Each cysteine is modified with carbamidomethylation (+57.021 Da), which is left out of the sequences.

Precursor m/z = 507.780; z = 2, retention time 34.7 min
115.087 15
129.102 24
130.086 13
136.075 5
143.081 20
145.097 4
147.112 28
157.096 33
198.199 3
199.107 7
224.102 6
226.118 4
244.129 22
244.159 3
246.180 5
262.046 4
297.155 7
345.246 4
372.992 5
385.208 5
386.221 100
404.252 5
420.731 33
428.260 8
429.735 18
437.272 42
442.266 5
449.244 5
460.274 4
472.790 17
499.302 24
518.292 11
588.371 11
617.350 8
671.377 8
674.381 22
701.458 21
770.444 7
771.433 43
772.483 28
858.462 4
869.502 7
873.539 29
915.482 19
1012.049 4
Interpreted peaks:
| m/z | ion |
|---|---|
| 129.102 | a2 |
| 130.086 | y1-NH3 |
| 147.112 | y1 |
| 157.096 | b2 |
| 226.118 | b3-H2O |
| 244.129 | b3 |
| 386.221 | y8(2+) |
| 404.252 | y4 |
| 420.731 | y9-H2O(2+) |
| 429.735 | y9(2+) |
| 449.244 | y10-H2O(2+) |
| 518.292 | y5 |
| 674.381 | y7 |
| 771.433 | y8 |
| 858.462 | y9 |
| 915.482 | y10 |
What it could be:
1) VGSPGVNVSAK: 99%
Modified residues: none
Formula: C43H75N13O15
Measured neutral mass: 1013.545 Da
Likely also present: AATALKDVVK (2+, m/z 508.31): b2 143.081, y2 246.180, y3 345.246, y4 460.274, y5 588.371, y6 701.458, b9 869.502, y8 873.539

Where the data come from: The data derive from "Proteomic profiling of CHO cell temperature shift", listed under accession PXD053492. Sampled organism(s): Cricetulus griseus. The study asks how lowering culture temperature changes the proteome of a monoclonal antibody-producing CHO-K1 cell line. Shake-flask cultures were grown at 37 °C, and after 48 h some flasks were shifted to 31 °C while the others stayed at 37 °C. Cells were sampled for label-free LC-MS/MS proteomics. Experimental condition: strain: CHO-K1 (monoclonal antibody producing); material: cells; medium: SFM-II; treatment: temperature shift to 31 °C. Proteins were subjected to digestion with trypsin. Acquisition details: instrument Orbitrap Eclipse, fragmentation HCD.